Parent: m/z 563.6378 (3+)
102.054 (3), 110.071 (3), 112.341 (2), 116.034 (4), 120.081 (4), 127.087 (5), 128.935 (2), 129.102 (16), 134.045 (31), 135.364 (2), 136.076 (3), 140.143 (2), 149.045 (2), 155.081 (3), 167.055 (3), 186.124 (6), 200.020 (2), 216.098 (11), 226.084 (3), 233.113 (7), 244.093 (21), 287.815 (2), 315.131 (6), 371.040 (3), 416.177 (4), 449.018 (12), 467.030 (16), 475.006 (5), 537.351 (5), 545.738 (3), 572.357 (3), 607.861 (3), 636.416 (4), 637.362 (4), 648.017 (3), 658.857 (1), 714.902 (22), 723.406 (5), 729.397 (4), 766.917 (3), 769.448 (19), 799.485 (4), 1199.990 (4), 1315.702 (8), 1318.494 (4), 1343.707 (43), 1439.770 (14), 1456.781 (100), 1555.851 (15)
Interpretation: NEATGGKYVPRAVLVD [fairly high]
Molecular formula: C74H121N21O24
Calculated monoisotopic mass: 1687.8893 Da
Backbone bonds with an ion: 7 of 15
Protein match: Tubulin beta-4B chain (TUBB4B, P68371)
Interpreted peaks: y1 at 134.05, y2 at 233.11, y7 at 769.45, y12^2 at 637.36, y14^2 at 723.41, b2 at 244.09, b3 at 315.13, b4 at 416.18, b13 at 1343.71, b14 at 1456.78, b15 at 1555.85, y1-H2O at 116.03, y14-NH3^2 at 714.90, b2-H2O at 226.08, b14-NH3 at 1439.77, a2 at 216.10, a13 at 1315.70, GK internal at 186.12, PRAVL internal at 537.35, PRAVLV internal at 636.42, immonium E at 102.05, immonium Y at 136.08

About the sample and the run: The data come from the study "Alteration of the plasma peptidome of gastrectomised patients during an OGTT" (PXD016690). Sample source (organism): Homo sapiens. The sample: material: blood plasma; extract: acetonitrile precipitation and HLB solid-phase extraction (peptides). The samples were not digested with a protease. Tandem mass spectra were obtained on Q Exactive.